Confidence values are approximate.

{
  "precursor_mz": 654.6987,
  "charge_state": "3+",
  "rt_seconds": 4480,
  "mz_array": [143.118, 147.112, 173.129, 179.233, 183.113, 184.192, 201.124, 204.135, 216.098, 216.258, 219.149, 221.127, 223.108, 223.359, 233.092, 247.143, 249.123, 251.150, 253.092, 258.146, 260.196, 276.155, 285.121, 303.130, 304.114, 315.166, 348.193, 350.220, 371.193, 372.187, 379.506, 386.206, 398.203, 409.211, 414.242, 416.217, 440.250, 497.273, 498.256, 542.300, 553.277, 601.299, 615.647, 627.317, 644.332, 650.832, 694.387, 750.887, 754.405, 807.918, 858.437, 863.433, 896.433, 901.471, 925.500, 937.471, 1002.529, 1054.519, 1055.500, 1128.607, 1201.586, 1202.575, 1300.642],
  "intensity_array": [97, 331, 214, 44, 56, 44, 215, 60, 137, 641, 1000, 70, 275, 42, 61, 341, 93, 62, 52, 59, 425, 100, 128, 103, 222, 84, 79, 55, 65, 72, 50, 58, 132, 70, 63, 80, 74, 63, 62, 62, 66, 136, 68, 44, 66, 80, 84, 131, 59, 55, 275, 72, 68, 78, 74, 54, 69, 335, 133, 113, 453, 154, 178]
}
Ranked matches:
- LSGQVLHVGGIFHLEDIK (confidence 0.90)
Mass error: +0.4 ppm
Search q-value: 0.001
Organism: Bos taurus
Ions assigned:
mz,ion
147.112,y1
173.129,a2
183.113,b2-18
201.124,b2
258.146,b3
260.196,y2
386.206,b4
754.405,y6
901.471,y7
1128.607,y10
Further peaks fit a co-eluting peptide: VFTNSLVFGTSDRVYEK (3+), giving b2 247.143, y2 276.155, b3 348.193, y5 694.387, y9 1054.519, y10 1201.586

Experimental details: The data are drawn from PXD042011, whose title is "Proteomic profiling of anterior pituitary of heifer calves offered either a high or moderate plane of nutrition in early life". In terms of species, the sample is from Bos taurus. Sample conditions: material: anterior pituitary; time: 21 weeks of age. The protease here was trypsin. For these measurements the instrument was Q Exactive HF and fragmentation was done by HCD.